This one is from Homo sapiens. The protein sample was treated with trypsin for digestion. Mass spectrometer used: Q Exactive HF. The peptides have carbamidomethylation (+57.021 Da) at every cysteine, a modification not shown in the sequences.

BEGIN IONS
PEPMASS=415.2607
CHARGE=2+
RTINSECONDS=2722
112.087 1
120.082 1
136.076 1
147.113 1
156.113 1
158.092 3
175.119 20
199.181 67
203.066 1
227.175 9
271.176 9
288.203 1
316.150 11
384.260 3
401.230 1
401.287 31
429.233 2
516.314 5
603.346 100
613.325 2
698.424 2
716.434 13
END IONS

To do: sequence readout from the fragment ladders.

A precursor at m/z 415.2607 with charge 2+ means a neutral mass of 828.507 Da.

y series, C-terminal residue first, counted from water plus a proton (19.018):
y1 175.119: +156.101 = R
y2 288.203: +113.084 = L/I
y3 401.287: +113.084 = L/I
y4 516.314: +115.027 = D
y5 603.346: +87.032 = S
y6 716.434: +113.088 = L/I
Going from the last y ion to the whole peptide (MH+): 113.08 = L/I

b-ion ladder, read starting at the N-terminus, from a single proton (1.007):
b2 227.175: +226.168 = possibly L/I + L/I
b4 429.233: +202.058 = a gap (could be A + M, or D + S, in either order)
Delta mass, final b ion to full peptide (MH+ minus water): 382.27 = a gap, not read here

Matched to LISDIIR, 828.507 Da calc. Telling L from I takes more than these masses.

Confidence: high, 99%
Annotated peaks:
m/z 112.09: imm R-NH3
m/z 158.09: y1-NH3+
m/z 175.12: y1+
m/z 199.18: a2+
m/z 203.07: int. SD
m/z 227.18: b2+
m/z 271.18: y2-NH3+
m/z 288.20: y2+
m/z 316.15: int. ISD
m/z 384.26: y3-NH3+
m/z 401.29: y3+
m/z 429.23: b4+
m/z 516.31: y4+
m/z 603.35: y5+
m/z 698.42: y6-H2O+
m/z 716.43: y6+